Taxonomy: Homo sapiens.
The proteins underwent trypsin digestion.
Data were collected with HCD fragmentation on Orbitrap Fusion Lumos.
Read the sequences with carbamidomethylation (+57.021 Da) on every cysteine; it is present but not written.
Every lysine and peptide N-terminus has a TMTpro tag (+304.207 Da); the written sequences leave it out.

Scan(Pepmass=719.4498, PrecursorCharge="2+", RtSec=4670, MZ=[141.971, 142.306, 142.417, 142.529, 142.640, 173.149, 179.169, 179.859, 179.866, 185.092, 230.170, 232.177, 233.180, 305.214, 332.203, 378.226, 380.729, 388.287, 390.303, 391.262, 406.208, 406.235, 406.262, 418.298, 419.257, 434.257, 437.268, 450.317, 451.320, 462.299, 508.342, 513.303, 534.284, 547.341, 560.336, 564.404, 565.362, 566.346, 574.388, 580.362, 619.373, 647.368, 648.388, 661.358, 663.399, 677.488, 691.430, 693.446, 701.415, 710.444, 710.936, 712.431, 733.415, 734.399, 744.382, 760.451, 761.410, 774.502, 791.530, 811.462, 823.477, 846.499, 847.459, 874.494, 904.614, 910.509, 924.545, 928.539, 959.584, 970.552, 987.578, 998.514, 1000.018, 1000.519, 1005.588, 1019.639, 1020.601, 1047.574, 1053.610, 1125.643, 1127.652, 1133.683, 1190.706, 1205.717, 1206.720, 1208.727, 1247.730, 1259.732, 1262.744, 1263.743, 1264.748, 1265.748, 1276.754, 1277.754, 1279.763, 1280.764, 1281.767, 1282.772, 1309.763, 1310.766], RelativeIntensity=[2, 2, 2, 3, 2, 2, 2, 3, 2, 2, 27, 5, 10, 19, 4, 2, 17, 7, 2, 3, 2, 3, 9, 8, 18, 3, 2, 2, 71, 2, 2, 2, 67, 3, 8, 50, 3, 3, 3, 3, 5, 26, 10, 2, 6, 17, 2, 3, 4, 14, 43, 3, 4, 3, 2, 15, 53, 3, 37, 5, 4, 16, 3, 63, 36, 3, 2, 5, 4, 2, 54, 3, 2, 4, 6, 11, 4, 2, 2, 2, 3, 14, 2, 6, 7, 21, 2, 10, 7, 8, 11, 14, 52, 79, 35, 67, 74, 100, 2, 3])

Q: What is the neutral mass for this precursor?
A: 1436.885 Da. Working: subtract the proton mass 1.00728 from the m/z, then multiply by 2.

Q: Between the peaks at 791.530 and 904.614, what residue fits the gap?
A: That is a gap of 113.084, so it matches leucine or isoleucine (L/I) (residue mass 113.084).

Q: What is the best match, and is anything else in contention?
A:
1) NDINILK (99%)

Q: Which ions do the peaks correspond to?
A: 305.21 is whole tag | 391.26 is a1 | 419.26 is b1 | 451.32 is y1 | 534.28 is b2 | 564.40 is y2 | 619.37 is a3 | 647.37 is b3 | 677.49 is y3 | 710.44 is prec-H2O++ | 710.94 is prec-NH3++ | 733.42 is a4 | 744.38 is b4-NH3 | 761.41 is b4 | 774.50 is y4-NH3 | 791.53 is y4 | 846.50 is a5 | 874.49 is b5 | 904.61 is y5 | 959.58 is a6 | 970.55 is b6-NH3 | 987.58 is b6 | 1019.64 is y6